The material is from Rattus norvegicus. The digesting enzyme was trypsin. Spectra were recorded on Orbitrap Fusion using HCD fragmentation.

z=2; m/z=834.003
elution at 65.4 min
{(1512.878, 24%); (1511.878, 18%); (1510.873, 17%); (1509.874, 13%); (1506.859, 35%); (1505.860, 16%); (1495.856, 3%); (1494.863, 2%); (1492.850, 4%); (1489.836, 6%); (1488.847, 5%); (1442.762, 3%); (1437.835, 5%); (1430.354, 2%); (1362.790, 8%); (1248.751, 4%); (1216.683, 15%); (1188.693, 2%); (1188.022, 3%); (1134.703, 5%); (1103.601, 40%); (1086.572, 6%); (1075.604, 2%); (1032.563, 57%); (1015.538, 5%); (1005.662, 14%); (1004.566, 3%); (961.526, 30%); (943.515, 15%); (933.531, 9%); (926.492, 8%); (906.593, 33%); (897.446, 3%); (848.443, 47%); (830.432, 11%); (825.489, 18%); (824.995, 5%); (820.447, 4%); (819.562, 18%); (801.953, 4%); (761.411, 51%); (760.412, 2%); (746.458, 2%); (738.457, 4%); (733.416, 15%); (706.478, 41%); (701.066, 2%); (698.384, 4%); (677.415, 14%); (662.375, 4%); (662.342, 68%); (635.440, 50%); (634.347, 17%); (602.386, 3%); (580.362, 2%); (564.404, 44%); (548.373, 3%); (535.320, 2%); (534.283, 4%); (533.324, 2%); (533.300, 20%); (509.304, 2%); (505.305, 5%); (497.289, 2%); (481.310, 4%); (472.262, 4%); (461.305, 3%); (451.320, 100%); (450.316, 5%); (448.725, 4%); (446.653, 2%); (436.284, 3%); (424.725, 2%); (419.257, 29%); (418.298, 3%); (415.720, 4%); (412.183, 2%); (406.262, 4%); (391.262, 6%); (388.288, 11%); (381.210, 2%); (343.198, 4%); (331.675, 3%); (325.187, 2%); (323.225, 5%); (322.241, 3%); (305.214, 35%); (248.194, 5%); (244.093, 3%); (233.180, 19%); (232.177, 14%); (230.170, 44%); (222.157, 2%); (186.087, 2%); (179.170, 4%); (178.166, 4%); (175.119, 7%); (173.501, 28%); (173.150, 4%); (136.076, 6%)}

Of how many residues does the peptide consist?
Residue count: 10.

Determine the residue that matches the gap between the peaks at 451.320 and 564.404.
The two peaks differ by 113.084; this matches leucine or isoleucine (L/I), residue mass 113.084.

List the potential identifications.
1. [TMTpro]-NNEVSLAALK[TMTpro], confident

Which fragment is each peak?
internal NE at 244.093, whole tag at 305.214, internal SLAA at 343.198, a1 at 391.262, b1 at 419.257, y1 at 451.320, a2 at 505.305, b2 at 533.300, y2 at 564.404, a3 at 634.347, y3 at 635.440, b3 at 662.342, y4 at 706.478, a4 at 733.416, b4 at 761.411, y5 at 819.562, a5 at 820.447, prec-H2O++ at 824.995, prec-NH3++ at 825.489, b5-H2O at 830.432, b5 at 848.443, y6 at 906.593, a6 at 933.531, b6-H2O at 943.515, b6 at 961.526, a7 at 1004.566, y7 at 1005.662, b7-NH3 at 1015.538, b7 at 1032.563, a8 at 1075.604, b8-NH3 at 1086.572, b8 at 1103.601, y8 at 1134.703, a9 at 1188.693, b9 at 1216.683, y9 at 1248.751